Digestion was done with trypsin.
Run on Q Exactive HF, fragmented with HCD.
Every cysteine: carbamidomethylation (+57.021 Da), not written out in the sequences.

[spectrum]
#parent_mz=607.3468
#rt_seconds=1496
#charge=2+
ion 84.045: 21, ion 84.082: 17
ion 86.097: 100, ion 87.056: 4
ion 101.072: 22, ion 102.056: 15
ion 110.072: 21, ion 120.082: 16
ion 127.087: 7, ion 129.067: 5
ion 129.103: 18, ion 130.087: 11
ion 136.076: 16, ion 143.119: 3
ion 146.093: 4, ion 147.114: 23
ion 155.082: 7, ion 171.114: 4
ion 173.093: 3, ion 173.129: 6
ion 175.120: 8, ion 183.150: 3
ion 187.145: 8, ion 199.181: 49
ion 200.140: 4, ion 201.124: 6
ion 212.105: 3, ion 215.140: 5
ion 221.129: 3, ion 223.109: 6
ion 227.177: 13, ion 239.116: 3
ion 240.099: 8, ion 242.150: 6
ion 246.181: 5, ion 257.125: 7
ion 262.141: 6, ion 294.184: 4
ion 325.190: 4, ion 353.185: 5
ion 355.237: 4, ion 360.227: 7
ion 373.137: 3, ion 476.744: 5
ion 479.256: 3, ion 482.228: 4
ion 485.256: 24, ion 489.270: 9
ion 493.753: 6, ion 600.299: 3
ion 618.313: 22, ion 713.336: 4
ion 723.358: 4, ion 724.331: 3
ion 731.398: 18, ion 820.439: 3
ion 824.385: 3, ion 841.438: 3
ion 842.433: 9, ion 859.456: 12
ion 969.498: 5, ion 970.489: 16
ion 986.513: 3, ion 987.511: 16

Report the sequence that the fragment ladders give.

The precursor at m/z 607.3468 with charge 2+ has a neutral mass of 1212.679 Da.

Beginning at water plus a proton (19.018), read the y ions from the C-terminus:
y1 147.114: +128.096 = K
y2 246.181: +99.067 = V
y3 360.227: +114.046 = N
y4 489.270: +129.043 = E
y5 618.313: +129.043 = E
y6 731.398: +113.085 = L/I
y7 859.456: +128.058 = Q
y8 987.511: +128.055 = Q
MH+ - last y ion: 226.18 = a mass that would fit L/I + L/I

b series (read from the N-terminus; start 1.007, a proton):
b2 227.177: +226.170 = a mass that would fit L/I + L/I
b3 355.237: +128.060 = Q

The steps fix [gap 226.170]QQLEENVK, where a mass stands for residues that they leave open. L stands for leucine or isoleucine, which have the same mass.

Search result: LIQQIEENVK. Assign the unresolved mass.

Gap 226.170 -> LI (226.168)
Total: 1212.671 Da calculated, 1212.679 Da from the precursor.

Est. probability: 0.99
Peak identities: immonium E-H2O at 84.045 | immonium K-NH3 at 84.082 | immonium L/I at 86.097 | immonium N at 87.056 | immonium Q at 101.072 | immonium E at 102.056 | y1-H2O at 129.103 | y1-NH3 at 130.087 | y1 at 147.114 | a2 at 199.181 | b2 at 227.177 | IQ internal at 242.150 | y2 at 246.181 | QQ internal at 257.125 | b3 at 355.237 | y3 at 360.227 | EEN internal at 373.137 | y8-H2O++ at 485.256 | y4 at 489.270 | y5-H2O at 600.299 | y5 at 618.313 | y6 at 731.398 | y7-H2O at 841.438 | y7-NH3 at 842.433 | y7 at 859.456 | y8-H2O at 969.498 | y8-NH3 at 970.489 | y8 at 987.511